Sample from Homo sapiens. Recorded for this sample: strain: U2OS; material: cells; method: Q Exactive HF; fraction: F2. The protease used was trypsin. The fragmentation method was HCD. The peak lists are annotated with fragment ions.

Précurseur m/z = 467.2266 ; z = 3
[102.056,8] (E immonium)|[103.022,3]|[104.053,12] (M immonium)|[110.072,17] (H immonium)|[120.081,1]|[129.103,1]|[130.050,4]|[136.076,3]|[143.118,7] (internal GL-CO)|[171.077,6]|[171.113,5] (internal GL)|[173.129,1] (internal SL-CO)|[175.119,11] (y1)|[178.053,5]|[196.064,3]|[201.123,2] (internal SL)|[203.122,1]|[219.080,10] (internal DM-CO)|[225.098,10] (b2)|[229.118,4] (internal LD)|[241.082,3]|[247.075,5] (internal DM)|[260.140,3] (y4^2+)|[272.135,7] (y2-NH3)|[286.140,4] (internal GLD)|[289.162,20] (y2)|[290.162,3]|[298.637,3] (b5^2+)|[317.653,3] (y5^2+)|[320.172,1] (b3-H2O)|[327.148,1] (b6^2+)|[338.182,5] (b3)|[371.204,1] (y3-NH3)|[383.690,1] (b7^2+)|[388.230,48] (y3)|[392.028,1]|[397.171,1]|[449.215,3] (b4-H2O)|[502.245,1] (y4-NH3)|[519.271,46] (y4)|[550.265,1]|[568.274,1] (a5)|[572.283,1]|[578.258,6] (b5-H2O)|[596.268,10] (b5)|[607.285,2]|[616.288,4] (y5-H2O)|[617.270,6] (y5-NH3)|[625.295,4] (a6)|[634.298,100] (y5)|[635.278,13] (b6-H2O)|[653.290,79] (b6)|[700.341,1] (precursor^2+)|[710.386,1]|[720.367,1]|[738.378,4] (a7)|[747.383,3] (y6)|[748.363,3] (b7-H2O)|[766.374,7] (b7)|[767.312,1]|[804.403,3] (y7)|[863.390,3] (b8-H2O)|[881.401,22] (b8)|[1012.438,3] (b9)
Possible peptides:
1) HSLEEGLDMVNR 0.99
Modified residues: none; Formula: C57H94N18O21S; Precursor mass error: +1.3 ppm; Share of listed intensity explained: 92%; Organism: Homo sapiens; Residues whose order the peaks leave open: H1-S2